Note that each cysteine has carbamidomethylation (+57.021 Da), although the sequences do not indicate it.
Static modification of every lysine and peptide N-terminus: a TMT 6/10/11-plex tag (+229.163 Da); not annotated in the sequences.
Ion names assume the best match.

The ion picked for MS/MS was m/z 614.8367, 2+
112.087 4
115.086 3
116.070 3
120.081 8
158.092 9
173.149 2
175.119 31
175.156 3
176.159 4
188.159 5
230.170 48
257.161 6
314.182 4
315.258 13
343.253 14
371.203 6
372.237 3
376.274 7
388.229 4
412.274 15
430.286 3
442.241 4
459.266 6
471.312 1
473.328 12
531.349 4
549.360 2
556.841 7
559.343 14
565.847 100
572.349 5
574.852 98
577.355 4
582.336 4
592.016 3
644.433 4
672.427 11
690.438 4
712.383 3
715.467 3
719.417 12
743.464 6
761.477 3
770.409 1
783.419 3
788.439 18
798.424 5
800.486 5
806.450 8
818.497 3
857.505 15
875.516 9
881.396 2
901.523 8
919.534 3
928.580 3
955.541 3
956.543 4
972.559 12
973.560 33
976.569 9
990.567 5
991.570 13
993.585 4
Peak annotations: 175.119 y1 +R, 388.229 y4 +GGV, 459.266 y5 +A, 572.349 y6 +L, 719.417 y7 +F, 343.253 b1 +L, 770.409 b4 +S(+79.97)FL, 158.092 y1-NH3, 257.161 y2-NH3, 314.182 y3-NH3, 371.203 y4-NH3, 442.241 y5-NH3, 788.439 y8-H3PO4, 412.274 b2-H3PO4, 559.343 b3-H3PO4, 672.427 b4-H3PO4, 743.464 b5-H3PO4, 800.486 b6-H3PO4, 857.505 b7-H3PO4, 315.258 a1, 565.847 prec-H3PO4++, 112.087 imm(R-NH3), 120.081 imm(F), 230.170 whole tag
Suggested sequence: LS(+79.97)FLAGGVR - 0.99
Mods: phosphorylation on S2; Calculated monoisotopic mass: 1227.6580 Da; Precursor mass error: +0.7 ppm; Matched intensity: 53%; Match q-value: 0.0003; Protein: Cilia- and flagella-associated protein 46 (CFAP46, A8ICS9); Residues: 1595-1603; Neutral mass: 1227.659 Da; Order not fixed by the main ion series: G6-V8

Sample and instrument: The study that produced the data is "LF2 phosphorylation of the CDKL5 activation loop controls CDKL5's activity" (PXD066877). Sample organism: Chlamydomonas reinhardtii. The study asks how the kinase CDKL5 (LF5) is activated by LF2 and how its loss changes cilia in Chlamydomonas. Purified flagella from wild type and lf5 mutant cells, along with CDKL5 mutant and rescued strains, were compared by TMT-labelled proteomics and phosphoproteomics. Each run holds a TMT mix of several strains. The sample: method: TMT 6-plex, Q Exactive Plus. The peptides come from proteins digested with trypsin. Fragmentation by HCD.